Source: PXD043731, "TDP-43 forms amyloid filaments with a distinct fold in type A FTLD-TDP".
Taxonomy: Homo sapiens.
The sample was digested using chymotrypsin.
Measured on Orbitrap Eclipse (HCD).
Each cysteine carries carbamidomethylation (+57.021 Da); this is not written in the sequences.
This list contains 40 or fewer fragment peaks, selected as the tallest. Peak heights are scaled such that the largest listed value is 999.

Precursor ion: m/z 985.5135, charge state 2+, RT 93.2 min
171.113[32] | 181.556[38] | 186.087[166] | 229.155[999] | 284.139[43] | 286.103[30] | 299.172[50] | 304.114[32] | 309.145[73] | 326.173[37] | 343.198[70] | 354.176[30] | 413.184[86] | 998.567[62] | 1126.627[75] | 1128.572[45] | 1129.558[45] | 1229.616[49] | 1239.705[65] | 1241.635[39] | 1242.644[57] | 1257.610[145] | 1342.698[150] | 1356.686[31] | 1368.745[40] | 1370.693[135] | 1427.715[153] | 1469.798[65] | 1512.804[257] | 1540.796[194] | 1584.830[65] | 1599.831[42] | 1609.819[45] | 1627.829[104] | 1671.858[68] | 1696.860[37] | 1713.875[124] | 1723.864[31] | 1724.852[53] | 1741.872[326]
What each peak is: 229.155 is y2 | 343.198 is y3 | 998.567 is y9 | 1126.627 is y10 | 1239.705 is y11 | 1368.745 is y12 | 1469.798 is y13 | 1584.830 is y14 | 1671.858 is y15 | 186.087 is b2 | 299.172 is b3 | 1128.572 is b10 | 1257.610 is b11 | 1370.693 is b12 | 1427.715 is b13 | 1540.796 is b14 | 1627.829 is b15 | 1741.872 is b16 | 326.173 is y3-NH3 | 1609.819 is b15-H2O | 1723.864 is b16-H2O | 1724.852 is b16-NH3 | 1229.616 is a11 | 1342.698 is a12 | 1512.804 is a14 | 1599.831 is a15 | 1713.875 is a16 | 171.113 is internal IG | 286.103 is internal SDT-H2O | 304.114 is internal SDT
Suggested sequence: ANLSDTEIQREIGISNPL - 99%
Theoretical neutral mass: 1969.0116 Da | Intensity explained: 89% | Cleavages seen: 15 of 17 | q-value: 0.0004 | Termini: one end was not made by the enzyme